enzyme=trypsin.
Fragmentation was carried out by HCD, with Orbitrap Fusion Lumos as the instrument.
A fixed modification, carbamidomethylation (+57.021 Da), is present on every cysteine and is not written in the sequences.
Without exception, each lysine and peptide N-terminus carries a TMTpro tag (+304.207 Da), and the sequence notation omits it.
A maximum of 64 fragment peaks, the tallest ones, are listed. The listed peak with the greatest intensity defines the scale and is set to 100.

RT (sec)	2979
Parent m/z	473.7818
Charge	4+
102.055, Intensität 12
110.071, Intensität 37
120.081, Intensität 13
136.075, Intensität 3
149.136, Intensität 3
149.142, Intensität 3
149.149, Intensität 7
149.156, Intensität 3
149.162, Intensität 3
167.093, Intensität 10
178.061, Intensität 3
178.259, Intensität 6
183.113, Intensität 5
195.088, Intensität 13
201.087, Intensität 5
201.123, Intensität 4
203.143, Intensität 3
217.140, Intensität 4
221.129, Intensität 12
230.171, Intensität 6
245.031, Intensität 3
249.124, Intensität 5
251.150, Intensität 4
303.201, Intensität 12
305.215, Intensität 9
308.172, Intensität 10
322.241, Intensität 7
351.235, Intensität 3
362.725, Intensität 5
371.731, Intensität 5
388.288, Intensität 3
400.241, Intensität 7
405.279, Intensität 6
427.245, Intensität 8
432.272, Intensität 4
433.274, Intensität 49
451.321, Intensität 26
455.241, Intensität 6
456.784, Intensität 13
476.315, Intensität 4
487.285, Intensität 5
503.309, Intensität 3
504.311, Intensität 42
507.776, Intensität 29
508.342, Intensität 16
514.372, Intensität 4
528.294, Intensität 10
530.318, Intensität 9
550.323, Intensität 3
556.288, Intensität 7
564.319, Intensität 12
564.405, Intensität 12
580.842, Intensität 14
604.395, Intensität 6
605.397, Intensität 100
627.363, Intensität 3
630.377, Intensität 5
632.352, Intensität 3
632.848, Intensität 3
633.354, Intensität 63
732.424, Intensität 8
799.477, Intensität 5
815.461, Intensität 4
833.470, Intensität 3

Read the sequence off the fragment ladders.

The precursor appears at m/z 473.7818 with charge 4+; its neutral mass is 1891.098 Da.

In the y series, reading runs from the C-terminus and begins at water plus a proton (19.018):
y1 451.321: +432.303 = K(+304.21)
y2 508.342: +57.021 = G
y3 605.397: +97.055 = P
y5 799.477: +194.080 = a gap, perhaps G + H
Beyond the last y ion, up to the whole peptide (MH+): 1092.63 = a gap (residues unknown)

Starting from a proton (1.007), the b series reads from the N-terminus:
b1 433.274: +432.267 = Q with the terminal +304.21
b2 504.311: +71.037 = A
b3 633.354: +129.043 = E
b4 732.424: +99.070 = V
b5 833.470: +101.046 = T

Given the precursor mass, the b ion at 833.470 and the y ion at 799.477 break bonds that are 260.17 apart: a gap, perhaps F + L/I

Result: QAEVT<260.17><194.080>PGK, incomplete where a mass is shown.

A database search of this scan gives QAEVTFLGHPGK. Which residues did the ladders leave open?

FL accounts for the 260.17 gap (calc. 260.152).
GH accounts for the 194.080 gap (calc. 194.080).
Total: 1891.081 Da calculated, 1891.098 Da from the precursor.

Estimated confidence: 0.90
Annotation:
mz,ion
451.321,y1
508.342,y2
605.397,y3
303.201,y3^2+
371.731,y4^2+
799.477,y5
400.241,y5^2+
456.784,y6^2+
530.318,y7^2+
580.842,y8^2+
630.377,y9^2+
487.285,y11^3+
433.274,b1
504.311,b2
633.354,b3
732.424,b4
833.470,b5
815.461,b5-H2O
405.279,a1
476.315,a2
167.093,internal GH-CO
183.113,internal VT-H2O
195.088,internal GH
201.087,internal AE
201.123,internal VT
221.129,internal TF-CO
249.124,internal TF
308.172,internal LGH
455.241,internal FLGH
102.055,imm(E)
110.071,imm(H)
120.081,imm(F)
305.215,intact tag